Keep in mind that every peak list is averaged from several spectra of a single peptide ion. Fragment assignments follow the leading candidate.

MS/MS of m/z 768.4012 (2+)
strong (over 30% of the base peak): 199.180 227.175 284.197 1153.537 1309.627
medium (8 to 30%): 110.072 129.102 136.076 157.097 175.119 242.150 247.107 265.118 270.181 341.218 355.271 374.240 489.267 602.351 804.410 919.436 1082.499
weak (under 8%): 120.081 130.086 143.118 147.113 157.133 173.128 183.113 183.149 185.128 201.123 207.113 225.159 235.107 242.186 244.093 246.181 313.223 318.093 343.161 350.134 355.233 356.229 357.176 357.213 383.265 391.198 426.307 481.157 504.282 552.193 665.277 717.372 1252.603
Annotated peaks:
147.11	y1+ +K
246.18	y2+ +V
374.24	y3+ +Q
489.27	y4+ +D
602.35	y5+ +I
717.37	y6+ +D
804.41	y7+ +S
919.44	y8+ +D
1082.50	y9+ +Y
1153.54	y10+ +A
1252.60	y11+ +V
1309.63	y12+ +G
227.18	b2+ +II
284.20	b3+ +G
383.27	b4+ +V
129.10	y1-H2O+
130.09	y1-NH3+
356.23	y3-H2O+
357.21	y3-NH3+
199.18	a2+
355.27	a4+
157.10	GV internal
207.11	AY-CO internal
235.11	AY internal
244.09	DQ internal
270.18	IGV internal
318.09	DSD internal
341.22	IGVA internal
343.16	DQV internal
350.13	AYD internal
357.18	IDQ internal
391.20	GVAY internal
481.16	YDSD internal
136.08	immonium Y
Best candidate: IIGVAYDSDIDQVK (near certain, 99%)
Species: Escherichia coli; Order taken from the database: none

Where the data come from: The analysed material came from Escherichia coli. The technique used to fragment the peptides was HCD.